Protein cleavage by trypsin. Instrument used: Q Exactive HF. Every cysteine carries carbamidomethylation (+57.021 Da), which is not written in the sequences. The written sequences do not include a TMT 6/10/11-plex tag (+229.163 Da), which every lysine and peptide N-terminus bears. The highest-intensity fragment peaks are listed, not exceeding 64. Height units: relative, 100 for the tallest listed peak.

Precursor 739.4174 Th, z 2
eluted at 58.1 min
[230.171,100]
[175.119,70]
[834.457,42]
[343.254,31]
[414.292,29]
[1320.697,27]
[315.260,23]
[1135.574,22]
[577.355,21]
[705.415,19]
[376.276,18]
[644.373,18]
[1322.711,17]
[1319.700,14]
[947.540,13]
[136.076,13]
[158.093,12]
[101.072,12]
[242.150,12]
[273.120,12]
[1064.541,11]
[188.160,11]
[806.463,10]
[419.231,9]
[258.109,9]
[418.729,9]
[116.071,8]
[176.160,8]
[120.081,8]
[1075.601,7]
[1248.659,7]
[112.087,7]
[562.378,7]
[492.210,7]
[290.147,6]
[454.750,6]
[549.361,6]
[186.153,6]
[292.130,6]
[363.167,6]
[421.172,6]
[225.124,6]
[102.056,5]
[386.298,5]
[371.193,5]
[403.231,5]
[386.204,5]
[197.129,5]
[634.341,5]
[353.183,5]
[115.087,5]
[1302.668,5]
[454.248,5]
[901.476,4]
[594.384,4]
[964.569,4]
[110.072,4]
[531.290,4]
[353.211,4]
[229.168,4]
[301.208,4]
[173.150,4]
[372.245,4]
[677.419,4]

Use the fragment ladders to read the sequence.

The 2+ precursor ion, m/z 739.4174, has neutral mass 1476.820 Da.

From the C-terminus, the y series, with water plus one proton (19.018) as its origin:
y1 175.119: +156.101 = R
y2 290.147: +115.028 = D
y3 403.231: +113.084 = L/I
y4 531.290: +128.059 = Q
y5 644.373: +113.083 = L/I
y7 901.476: +257.103 = a gap that fits A + W, or C(+57.02) + P, or E + Q (order open)
y8 1064.541: +163.065 = Y
y9 1135.574: +71.033 = A
Remaining mass between the last y ion and MH+: 342.25 = L/I with the terminal +229.16

b ladder (N-terminus first), start = proton (1.007):
b1 343.254: +342.247 = L/I with the terminal +229.16
b2 414.292: +71.038 = A
b3 577.355: +163.063 = Y
b4 705.415: +128.060 = Q
b5 834.457: +129.042 = E
b6 947.540: +113.083 = L/I
b7 1075.601: +128.061 = Q
Last b ion to whole peptide (MH+, less water): 384.22 = residues left unassigned

Matched to LAYQELQIDR, 1476.814 Da calc. The masses do not tell L from I, so that choice is not read from the ladders.

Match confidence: 0.99
Peak labels:
  101.072 imm. Q
  102.056 imm. E
  112.087 imm. R-NH3
  136.076 imm. Y
  158.093 y1-NH3
  175.119 y1
  230.171 tag ion
  242.150 int LQ
  258.109 int QE
  273.120 y2-NH3
  290.147 y2
  292.130 int YQ
  315.260 a1
  343.254 b1
  353.183 int QEL-H2O
  363.167 int AYQ
  371.193 int QEL
  386.204 y3-NH3
  386.298 a2
  403.231 y3
  414.292 b2
  421.172 int YQE
  492.210 int AYQE
  531.290 y4
  549.361 a3
  577.355 b3
  644.373 y5
  677.419 a4
  705.415 b4
  806.463 a5
  834.457 b5
  901.476 y7
  947.540 b6
  1064.541 y8
  1075.601 b7
  1135.574 y9